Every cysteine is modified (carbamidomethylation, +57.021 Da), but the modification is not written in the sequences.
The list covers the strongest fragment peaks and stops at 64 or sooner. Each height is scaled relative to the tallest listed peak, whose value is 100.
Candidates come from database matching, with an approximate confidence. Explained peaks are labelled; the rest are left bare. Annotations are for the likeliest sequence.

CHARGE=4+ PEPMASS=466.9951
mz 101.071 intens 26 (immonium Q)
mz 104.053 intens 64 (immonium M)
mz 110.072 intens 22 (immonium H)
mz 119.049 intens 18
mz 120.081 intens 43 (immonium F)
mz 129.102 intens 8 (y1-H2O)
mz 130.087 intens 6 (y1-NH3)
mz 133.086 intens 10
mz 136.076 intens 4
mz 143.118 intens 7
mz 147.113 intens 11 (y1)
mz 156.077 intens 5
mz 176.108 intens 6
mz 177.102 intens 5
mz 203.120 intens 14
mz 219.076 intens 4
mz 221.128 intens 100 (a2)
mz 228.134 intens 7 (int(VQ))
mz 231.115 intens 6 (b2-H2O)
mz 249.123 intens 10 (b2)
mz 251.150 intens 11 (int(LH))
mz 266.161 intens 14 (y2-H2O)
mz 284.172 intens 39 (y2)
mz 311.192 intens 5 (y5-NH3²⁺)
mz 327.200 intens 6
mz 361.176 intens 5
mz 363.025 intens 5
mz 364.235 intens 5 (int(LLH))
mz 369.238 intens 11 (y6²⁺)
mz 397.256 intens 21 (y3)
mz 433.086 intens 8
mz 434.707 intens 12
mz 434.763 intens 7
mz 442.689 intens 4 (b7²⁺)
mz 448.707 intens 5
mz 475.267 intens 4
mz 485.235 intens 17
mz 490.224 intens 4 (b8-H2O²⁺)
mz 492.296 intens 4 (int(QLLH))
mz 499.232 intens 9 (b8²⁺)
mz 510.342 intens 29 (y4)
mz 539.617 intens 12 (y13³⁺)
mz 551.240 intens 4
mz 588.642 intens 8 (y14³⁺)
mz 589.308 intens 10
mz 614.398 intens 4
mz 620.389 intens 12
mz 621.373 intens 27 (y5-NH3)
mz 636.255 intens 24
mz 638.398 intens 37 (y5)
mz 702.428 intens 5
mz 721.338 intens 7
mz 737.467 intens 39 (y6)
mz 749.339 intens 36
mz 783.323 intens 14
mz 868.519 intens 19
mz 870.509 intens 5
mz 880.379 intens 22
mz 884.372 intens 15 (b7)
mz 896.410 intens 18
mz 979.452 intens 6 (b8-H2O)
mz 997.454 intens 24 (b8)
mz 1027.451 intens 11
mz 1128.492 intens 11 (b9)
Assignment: TFDRFCGLMVQLLHK 99%
Modifications: only the fixed ones; Formula: C84H133N23O21S2; Calculated monoisotopic mass: 1863.9488 Da; Share of listed intensity explained: 66%; From protein: Ribosomal RNA small subunit methyltransferase NEP1 (EMG1, Q92979); Order taken from the database: D3-G7

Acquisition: organism=Homo sapiens. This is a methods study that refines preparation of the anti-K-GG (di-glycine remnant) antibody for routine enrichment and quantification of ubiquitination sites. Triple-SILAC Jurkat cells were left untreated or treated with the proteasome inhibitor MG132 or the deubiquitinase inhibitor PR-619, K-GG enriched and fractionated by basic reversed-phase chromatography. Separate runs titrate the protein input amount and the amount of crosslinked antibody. Sample details: strain: Jurkat; extract: K-GG peptide immunoprecipitation; method: SILAC triple labelling (light/medium/heavy), basic reversed-phase fractionation; fraction: basic reversed-phase fraction 3. enzyme=trypsin. Fragmented using HCD.